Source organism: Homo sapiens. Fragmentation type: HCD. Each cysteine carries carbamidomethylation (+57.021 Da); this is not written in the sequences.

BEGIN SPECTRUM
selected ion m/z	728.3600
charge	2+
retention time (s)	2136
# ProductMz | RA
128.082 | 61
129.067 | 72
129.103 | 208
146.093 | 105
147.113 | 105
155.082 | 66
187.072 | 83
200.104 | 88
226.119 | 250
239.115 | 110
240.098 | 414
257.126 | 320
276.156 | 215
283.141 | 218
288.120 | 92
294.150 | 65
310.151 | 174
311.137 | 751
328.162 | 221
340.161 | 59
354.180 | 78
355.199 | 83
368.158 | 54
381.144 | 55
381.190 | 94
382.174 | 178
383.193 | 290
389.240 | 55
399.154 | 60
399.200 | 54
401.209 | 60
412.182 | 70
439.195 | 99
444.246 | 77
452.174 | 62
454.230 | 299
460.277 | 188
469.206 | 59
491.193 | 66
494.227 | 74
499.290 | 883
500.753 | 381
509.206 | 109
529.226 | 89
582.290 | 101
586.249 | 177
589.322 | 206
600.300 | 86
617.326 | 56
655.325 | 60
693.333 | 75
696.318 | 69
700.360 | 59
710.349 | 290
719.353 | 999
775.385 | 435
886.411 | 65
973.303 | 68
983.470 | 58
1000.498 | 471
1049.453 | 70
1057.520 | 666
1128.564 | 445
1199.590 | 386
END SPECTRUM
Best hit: QQAAGPQGEEALEK
Certainty: almost certain, 99%
Modified residues: none
Molecular formula: C60H98N18O24
Calculated monoisotopic mass: 1454.7001 Da
Precursor mass error: +3.6 ppm
Share of listed intensity explained: 71%
Bonds covered: 10 of 13
Protein match: MAP7 domain-containing protein 2 (MAP7D2, Q96T17)
Position in protein: 349-362
Organism: Homo sapiens
Order taken from the database: P6-Q7, G8-E9
Explained peaks: 147.113 = y1 +K | 276.156 = y2 +E | 389.240 = y3 +L | 460.277 = y4 +A | 589.322 = y5 +E | 775.385 = y7 +GE | 1000.498 = y9 +PQ | 500.753 = y9^2 | 1057.520 = y10 +G | 1128.564 = y11 +A | 1199.590 = y12 +A | 600.300 = y12^2 | 257.126 = b2 +QQ | 328.162 = b3 +A | 399.200 = b4 +A | 129.103 = y1-H2O | 700.360 = y6-H2O | 886.411 = y8-NH3 | 983.470 = y9-NH3 | 655.325 = y13-H2O^2 | 239.115 = b2-H2O | 240.098 = b2-NH3 | 310.151 = b3-H2O | 311.137 = b3-NH3 | 381.190 = b4-H2O | 382.174 = b4-NH3 | 439.195 = b5-NH3 | 719.353 = prec-H2O^2 | 129.067 = int. AG | 155.082 = int. GP | 187.072 = int. GE | 200.104 = int. QA | 226.119 = int. PQ | 283.141 = int. GPQ | 340.161 = int. GPQG | 354.180 = int. AGPQ | 412.182 = int. PQGE